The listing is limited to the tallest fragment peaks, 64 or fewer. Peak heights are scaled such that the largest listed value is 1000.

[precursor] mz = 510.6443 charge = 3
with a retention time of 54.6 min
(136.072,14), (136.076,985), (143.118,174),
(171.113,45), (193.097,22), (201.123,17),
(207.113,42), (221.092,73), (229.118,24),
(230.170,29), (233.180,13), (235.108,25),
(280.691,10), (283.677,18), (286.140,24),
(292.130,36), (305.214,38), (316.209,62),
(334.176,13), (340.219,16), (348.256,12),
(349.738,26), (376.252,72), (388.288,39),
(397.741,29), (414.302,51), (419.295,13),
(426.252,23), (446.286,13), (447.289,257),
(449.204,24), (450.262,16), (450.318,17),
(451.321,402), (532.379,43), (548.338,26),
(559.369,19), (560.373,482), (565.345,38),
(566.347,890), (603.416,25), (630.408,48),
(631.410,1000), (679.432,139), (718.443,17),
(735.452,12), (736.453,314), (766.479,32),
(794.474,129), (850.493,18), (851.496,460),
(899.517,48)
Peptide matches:
1. (+304.21)-AAIAYGLDK(+304.21): low, 60%
2. (+304.21)-AALAYGLDK(+304.21): low, 40%
Mass alone cannot separate the I and L versions.
Precursor neutral mass: 1528.911 Da
Peak identities, taking the likeliest candidate:
451.321  y1+ +K(+304.21)
566.347  y2+ +D
283.677  y2++
679.432  y3+ +L
340.219  y3++
736.453  y4+ +G
899.517  y5+ +Y
450.262  y5++
376.252  b1+ +(+304.21)-A
447.289  b2+ +A
560.373  b3+ +I
631.410  b4+ +A
794.474  b5+ +Y
851.496  b6+ +G
548.338  y2-H2O+
718.443  y4-H2O+
348.256  a1+
419.295  a2+
532.379  a3+
603.416  a4+
766.479  a5+
143.118  GL-CO internal
171.113  GL internal
193.097  YG-CO internal
201.123  LD-CO internal
207.113  AY-CO internal
221.092  YG internal
229.118  LD internal
235.108  AY internal
286.140  GLD internal
292.130  AYG internal
334.176  YGL internal
449.204  YGLD internal
136.076  immonium Y
305.214  intact tag

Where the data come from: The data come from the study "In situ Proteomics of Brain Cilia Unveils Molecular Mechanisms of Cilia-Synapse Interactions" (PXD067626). Sample from Mus musculus. Recorded for this sample: extract: streptavidin-enriched biotinylated proteins; fraction: fraction 7. Proteolysis: trypsin. Peptide fragmentation: HCD.